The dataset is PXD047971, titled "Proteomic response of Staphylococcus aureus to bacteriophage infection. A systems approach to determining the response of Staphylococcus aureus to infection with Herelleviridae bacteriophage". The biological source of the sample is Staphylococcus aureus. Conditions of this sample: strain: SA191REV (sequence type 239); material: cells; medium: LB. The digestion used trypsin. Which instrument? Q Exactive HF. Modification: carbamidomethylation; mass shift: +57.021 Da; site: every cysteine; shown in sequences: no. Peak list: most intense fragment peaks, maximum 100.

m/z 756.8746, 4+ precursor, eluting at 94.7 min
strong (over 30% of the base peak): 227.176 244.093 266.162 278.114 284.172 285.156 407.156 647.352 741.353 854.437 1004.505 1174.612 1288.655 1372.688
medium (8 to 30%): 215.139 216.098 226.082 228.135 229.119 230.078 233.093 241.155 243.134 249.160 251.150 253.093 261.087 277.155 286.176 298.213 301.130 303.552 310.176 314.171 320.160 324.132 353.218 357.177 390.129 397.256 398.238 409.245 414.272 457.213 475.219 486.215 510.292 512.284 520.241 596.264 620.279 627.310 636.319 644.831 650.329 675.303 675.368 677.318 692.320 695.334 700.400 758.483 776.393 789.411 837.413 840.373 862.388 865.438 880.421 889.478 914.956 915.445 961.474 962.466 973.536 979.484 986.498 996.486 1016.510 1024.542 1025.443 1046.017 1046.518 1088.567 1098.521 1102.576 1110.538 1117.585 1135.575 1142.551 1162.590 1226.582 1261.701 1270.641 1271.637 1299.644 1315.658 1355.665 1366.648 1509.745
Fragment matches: y2 284.172, y3 397.256, y4 512.284, y5 627.310, y6 741.353, y7 854.437, y9 1024.542, y11 1315.658, y12 1372.688, y13 1509.745, y16^2 914.956, y17^2 996.486, y18^2 1046.017, y19^2 1110.538, b3 286.176, b6 692.320, y2-18 266.162, y7-17 837.413, y10-17 1135.575, y12-17 1355.665, b6-17 675.303, int. VYG 320.160, int. NEI 357.177, int. GLLN 398.238, int. YNE 407.156, int. IYNE 520.241, y18^2 13C 1046.518
Hits:
#1 TAIYNEIEVYGVYHGYQGLLNDDIHK (confidence 99%)
Precursor mass error: +0.9 ppm | Bond coverage: 16 of 25 | From protein: ATP-dependent 6-phosphofructokinase (pfkA, P65694) | Protein positions: 26-51 | Protein's organism: Staphylococcus aureus | Order not shown by the fragments: T1-I3, Y4-E6, G11-Y13, Y16-Q17, G18-L19, H25-K26